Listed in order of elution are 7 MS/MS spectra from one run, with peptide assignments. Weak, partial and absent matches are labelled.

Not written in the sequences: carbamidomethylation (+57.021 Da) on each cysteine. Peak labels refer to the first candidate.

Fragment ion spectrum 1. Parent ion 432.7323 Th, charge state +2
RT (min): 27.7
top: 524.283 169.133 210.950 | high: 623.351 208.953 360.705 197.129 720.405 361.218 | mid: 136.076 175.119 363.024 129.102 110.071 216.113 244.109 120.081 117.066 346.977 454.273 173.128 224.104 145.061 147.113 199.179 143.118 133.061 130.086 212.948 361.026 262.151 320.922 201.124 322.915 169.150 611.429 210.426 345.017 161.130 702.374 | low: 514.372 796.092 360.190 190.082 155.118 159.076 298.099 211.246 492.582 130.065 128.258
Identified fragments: [(117.066, "a2"), (136.076, "imm Y"), (145.061, "b2"), (169.133, "internal PV-CO"), (175.119, "y1"), (197.129, "internal PV"), (224.104, "b3-H2O"), (262.151, "y2"), (360.190, "internal PVY"), (360.705, "y6++"), (361.218, "y3"), (524.283, "y4"), (623.351, "y5"), (720.405, "y6")]
Call: GSPVYVSR (99%)
Modifications: none
Calculated monoisotopic mass: 863.4501 Da
Share of listed intensity explained: 54%
Protein's organism: Homo sapiens
Neutral mass: 863.450 Da

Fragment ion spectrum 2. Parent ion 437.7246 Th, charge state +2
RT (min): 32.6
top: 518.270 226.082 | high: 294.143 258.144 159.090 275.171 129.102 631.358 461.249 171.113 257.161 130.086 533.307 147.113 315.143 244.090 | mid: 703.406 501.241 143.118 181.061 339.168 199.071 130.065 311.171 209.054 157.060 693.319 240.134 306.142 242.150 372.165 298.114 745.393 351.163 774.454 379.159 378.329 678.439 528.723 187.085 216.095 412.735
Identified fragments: [(129.102, "y1-H2O"), (130.086, "y1-NH3"), (143.118, "internal LG-CO"), (147.113, "y1"), (159.090, "imm W"), (171.113, "internal LG"), (216.095, "a2"), (226.082, "b2-H2O"), (244.090, "b2"), (257.161, "y2-H2O"), (258.144, "y2-NH3"), (275.171, "y2"), (315.143, "internal WQ"), (339.168, "b3-H2O"), (372.165, "internal GWQ"), (461.249, "y3"), (501.241, "y4-NH3"), (518.270, "y4"), (631.358, "y5"), (745.393, "y6")]
Call: ENLGWQK (99%)
Modifications: none
Calculated monoisotopic mass: 873.4345 Da
Share of listed intensity explained: 67%
Protein's organism: Homo sapiens
Neutral mass: 873.435 Da

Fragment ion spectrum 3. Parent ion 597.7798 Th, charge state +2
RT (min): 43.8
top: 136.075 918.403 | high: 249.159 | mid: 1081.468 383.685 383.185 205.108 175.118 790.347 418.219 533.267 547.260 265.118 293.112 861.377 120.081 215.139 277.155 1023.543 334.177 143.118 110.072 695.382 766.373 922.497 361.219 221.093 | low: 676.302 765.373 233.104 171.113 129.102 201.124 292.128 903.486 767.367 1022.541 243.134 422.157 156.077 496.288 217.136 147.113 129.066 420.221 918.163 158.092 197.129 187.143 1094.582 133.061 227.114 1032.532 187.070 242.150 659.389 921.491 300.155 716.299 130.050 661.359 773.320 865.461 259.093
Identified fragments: [(129.066, "internal GA"), (136.075, "imm Y"), (158.092, "y1-NH3"), (175.118, "y1"), (187.070, "internal EG"), (221.093, "internal YG"), (249.159, "a2"), (259.093, "internal EE"), (277.155, "b2"), (292.128, "internal YGA"), (334.177, "b3"), (418.219, "y3"), (547.260, "y4"), (676.302, "y5"), (773.320, "y6-NH3"), (790.347, "y6"), (861.377, "y7"), (918.403, "y8"), (1081.468, "y9")]
Call: LYGANEEGWR (99%)
Modifications: none
Calculated monoisotopic mass: 1193.5465 Da
Share of listed intensity explained: 59%
Protein's organism: Homo sapiens
Neutral mass: 1193.545 Da

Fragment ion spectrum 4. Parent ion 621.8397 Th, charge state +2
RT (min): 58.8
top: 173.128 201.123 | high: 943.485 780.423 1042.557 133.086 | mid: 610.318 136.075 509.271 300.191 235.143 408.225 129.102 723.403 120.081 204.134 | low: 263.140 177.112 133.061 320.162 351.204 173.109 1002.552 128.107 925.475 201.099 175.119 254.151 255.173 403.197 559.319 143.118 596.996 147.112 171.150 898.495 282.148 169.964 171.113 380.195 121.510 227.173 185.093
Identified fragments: [(120.081, "imm F"), (129.102, "y1-H2O"), (136.075, "imm Y"), (143.118, "internal GI-CO"), (147.112, "y1"), (171.113, "internal GI"), (173.128, "a2"), (201.123, "b2"), (204.134, "y2"), (235.143, "internal VY-CO"), (263.140, "internal VY"), (300.191, "b3"), (320.162, "internal VYG"), (351.204, "y3"), (408.225, "y4"), (509.271, "y5"), (610.318, "y6"), (723.403, "y7"), (780.423, "y8"), (925.475, "y9-H2O"), (943.485, "y9"), (1042.557, "y10")]
Call: TVVYGITTGFGK (99%)
Modifications: none
Calculated monoisotopic mass: 1241.6656 Da
Share of listed intensity explained: 84%
Protein's organism: Homo sapiens
Neutral mass: 1241.665 Da

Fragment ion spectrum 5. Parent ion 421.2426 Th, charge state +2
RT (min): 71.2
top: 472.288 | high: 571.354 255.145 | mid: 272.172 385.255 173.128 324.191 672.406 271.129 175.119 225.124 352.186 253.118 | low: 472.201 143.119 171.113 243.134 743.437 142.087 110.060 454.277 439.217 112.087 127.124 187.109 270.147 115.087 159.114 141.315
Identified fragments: no ion series assigned
Call: no reliable match
Neutral mass: 840.471 Da
Part of the spectrum fits: VATVSLPR [z=2] - b2 171.113, y1 175.119, y2 272.172, y3 385.255, y4 472.288, y5 571.354, y6 672.406, y7 743.437

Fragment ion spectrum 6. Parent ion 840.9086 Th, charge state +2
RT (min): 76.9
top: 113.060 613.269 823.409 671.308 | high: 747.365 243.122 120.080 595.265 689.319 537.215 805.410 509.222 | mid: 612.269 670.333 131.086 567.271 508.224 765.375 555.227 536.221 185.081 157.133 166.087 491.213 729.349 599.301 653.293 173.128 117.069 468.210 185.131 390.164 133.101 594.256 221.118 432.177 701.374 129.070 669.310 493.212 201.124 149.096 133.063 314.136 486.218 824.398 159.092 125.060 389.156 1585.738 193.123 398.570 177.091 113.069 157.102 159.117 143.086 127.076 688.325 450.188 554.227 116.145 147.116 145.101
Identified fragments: no ion series assigned
Call: unidentified
Neutral mass: 1679.803 Da

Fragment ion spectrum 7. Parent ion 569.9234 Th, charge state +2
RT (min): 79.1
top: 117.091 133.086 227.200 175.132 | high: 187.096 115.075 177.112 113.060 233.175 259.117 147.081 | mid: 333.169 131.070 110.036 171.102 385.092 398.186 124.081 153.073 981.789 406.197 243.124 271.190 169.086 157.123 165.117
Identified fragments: no ion series assigned
Call: no confident match
Neutral mass: 1137.832 Da

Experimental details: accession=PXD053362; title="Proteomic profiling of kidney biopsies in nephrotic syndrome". Taxon: Homo sapiens. Sample details: material: laser-microdissected kidney biopsy tissue (FFPE); clinical group: idiopathic nephrotic syndrome. Digestion protease: trypsin. Which instrument and fragmentation? Orbitrap Exploris 480 and HCD.